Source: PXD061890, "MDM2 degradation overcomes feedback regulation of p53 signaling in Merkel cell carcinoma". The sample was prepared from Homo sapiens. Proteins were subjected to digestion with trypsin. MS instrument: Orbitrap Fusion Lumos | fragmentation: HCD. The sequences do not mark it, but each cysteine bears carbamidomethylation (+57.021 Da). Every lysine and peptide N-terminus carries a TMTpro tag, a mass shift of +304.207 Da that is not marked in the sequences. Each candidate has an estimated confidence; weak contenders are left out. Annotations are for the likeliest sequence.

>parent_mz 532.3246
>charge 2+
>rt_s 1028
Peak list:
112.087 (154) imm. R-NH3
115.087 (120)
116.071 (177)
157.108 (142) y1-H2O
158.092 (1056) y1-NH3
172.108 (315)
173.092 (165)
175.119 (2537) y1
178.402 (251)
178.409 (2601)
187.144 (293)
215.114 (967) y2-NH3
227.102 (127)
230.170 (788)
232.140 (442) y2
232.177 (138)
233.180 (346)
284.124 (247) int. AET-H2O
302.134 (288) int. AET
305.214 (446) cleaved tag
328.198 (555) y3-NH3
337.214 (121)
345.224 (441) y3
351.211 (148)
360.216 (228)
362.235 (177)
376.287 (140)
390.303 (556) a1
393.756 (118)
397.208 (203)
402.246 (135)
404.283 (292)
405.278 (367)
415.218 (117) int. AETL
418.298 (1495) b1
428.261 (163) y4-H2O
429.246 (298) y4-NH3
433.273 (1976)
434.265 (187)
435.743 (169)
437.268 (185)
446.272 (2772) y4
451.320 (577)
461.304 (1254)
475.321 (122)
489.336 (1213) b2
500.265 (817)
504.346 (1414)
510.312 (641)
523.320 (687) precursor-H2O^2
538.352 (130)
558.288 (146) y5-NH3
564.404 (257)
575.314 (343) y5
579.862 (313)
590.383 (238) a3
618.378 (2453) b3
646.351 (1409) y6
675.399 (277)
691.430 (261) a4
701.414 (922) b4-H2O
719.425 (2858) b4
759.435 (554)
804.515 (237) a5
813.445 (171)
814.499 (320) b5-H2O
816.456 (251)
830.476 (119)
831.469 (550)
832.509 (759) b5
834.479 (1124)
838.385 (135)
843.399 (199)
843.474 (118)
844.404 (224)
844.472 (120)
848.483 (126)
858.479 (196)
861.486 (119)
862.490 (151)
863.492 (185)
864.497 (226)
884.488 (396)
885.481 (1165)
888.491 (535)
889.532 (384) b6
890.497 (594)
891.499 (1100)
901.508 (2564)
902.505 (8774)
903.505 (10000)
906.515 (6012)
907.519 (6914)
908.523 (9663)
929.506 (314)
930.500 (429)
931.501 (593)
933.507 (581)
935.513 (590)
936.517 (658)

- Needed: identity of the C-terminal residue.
  R, that is, arginine.

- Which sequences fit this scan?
  LAETLGR
Confidence in the match: secure

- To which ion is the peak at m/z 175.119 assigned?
  m/z 175.119 is due to y1, that is, the last residue (R), charge 1+.

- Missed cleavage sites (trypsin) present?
  None.

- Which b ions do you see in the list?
  b1, b2, b3, b4, b5 and b6.